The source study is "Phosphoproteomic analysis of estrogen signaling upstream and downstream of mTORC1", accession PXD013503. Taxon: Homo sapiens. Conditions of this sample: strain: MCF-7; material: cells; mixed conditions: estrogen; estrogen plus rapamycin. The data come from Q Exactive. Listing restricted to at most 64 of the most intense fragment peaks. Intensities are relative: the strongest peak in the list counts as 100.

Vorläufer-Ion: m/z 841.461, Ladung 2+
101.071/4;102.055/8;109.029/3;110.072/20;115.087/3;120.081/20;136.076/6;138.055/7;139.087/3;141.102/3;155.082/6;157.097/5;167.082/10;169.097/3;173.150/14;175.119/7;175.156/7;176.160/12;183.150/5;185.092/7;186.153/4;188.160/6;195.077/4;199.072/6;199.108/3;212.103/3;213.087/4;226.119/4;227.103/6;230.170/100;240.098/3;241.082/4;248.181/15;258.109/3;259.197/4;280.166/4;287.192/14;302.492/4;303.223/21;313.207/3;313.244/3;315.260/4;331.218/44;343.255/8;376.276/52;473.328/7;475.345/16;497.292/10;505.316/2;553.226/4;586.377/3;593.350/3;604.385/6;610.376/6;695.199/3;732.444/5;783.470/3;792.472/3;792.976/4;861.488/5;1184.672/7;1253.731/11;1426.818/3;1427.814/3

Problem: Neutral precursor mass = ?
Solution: A neutral mass of 1680.907 Da follows from (m/z − 1.00728) × 2.

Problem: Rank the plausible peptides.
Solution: (tmt)-TPS(ph)LLEQEVK(tmt) (very high)

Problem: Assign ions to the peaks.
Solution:
101.071: Q immonium
102.055: E immonium
230.170: intact tag
303.223: a1
331.218: b1
376.276: y1
475.345: y2
497.292: b3-H3PO4
586.377: y3-H2O
604.385: y3
610.376: b4-H3PO4
732.444: y4
792.472: precursor-H3PO4²⁺
792.976: precursor-H3PO4²⁺ M+1
861.488: y5
1253.731: y9-H3PO4

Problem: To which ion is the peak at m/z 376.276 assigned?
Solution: At m/z 376.276: y1, corresponding to the last residue (K), charge 1+.

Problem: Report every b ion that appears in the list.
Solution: b1.